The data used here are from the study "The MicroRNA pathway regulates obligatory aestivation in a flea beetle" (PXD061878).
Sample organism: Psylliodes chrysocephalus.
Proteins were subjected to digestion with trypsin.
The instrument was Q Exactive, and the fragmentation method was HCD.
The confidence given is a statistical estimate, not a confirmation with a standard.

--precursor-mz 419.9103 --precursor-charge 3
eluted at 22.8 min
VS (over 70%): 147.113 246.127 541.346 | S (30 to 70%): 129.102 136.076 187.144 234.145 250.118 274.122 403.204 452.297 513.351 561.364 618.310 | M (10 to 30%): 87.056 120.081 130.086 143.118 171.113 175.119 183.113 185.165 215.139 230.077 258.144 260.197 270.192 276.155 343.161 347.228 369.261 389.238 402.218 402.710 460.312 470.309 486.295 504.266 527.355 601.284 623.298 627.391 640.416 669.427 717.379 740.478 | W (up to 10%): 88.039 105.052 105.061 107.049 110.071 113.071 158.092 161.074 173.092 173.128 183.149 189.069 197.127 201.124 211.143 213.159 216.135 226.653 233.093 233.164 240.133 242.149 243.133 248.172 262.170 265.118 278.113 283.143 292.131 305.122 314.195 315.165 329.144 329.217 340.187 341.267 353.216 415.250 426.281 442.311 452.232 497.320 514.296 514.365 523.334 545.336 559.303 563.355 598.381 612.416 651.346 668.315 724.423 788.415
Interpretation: RLVTAVNDIEK
Conf.: very strong
Modifications: none
Chemical formula: C54H96N16O18
Calculated monoisotopic mass: 1256.7089 Da
Cleavages seen: 9 of 10
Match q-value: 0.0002
Protein match: arginine kinase (PSYICH_LOCUS4145, A0A9P0CNS8)
Protein positions: 245-255
Species: Psylliodes chrysocephalus
Precursor neutral mass: 1256.709 Da
Residues the ladder does not order: R1-L2
Peak annotations: 541.35 is b5+ | 147.11 is y1+ | 129.10 is y1-H2O+ | 618.31 is y5+ | 452.30 is b4-H2O+ | 513.35 is a5+ | 130.09 is y1-NH3+ | 369.26 is b3+ | 276.16 is y2+ | 470.31 is b4+ | 258.14 is y2-H2O+ | 717.38 is y6+ | 504.27 is y4+ | 343.16 is internal NDI | 270.19 is b2+ | 389.24 is y3+ | 87.06 is imm(N) | 601.28 is y5-NH3+ | 640.42 is b6+ | 226.65 is b4-H2O++ | 341.27 is a3+ | 523.33 is b5-H2O+ | 262.17 is b5-H2O++ | 788.42 is y7+ | 329.14 is internal VND | 88.04 is imm(D) | 612.42 is a6+ | 442.31 is a4+